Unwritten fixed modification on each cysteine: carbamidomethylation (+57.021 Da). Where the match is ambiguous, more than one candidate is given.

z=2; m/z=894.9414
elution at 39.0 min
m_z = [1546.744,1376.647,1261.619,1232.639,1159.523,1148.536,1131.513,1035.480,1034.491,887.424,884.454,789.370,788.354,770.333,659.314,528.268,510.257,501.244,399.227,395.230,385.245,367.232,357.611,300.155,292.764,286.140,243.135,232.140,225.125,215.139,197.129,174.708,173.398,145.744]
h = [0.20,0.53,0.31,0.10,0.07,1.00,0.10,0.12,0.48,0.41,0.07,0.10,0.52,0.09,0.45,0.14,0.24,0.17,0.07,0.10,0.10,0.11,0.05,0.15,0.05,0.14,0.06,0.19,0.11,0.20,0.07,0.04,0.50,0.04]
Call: ELGLDINFVEGTGPDGR
How sure: 99%
Not ruled out: nothing close
Mods: none | Calculated monoisotopic mass: 1787.8690 Da | Matched intensity: 80% | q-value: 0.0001 | Taxon: Ferrimicrobium acidiphilum | Observed mass: 1787.868 Da | Residues the ladder does not order: E1-L2, G11-T12, G13-D15, G16-R17
Annotated peaks: {"215.139": "a2", "225.125": "b2-18", "232.140": "y2", "243.135": "b2", "286.140": "internal-GLD", "300.155": "b3", "395.230": "b4-18", "399.227": "internal-LGLD", "501.244": "y5", "510.257": "b5-18", "528.268": "b5", "659.314": "y7", "788.354": "y8", "884.454": "b8-18", "887.424": "y9", "1034.491": "y10", "1131.513": "y11-17", "1148.536": "y11", "1261.619": "y12", "1376.647": "y13", "1546.744": "y15"}

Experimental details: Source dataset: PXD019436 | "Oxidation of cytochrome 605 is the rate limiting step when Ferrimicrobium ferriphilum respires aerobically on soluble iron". Derived from Ferrimicrobium acidiphilum DSM 19497. The proteins had been digested by trypsin. Fragmentation was carried out by HCD, with Orbitrap Fusion as the instrument.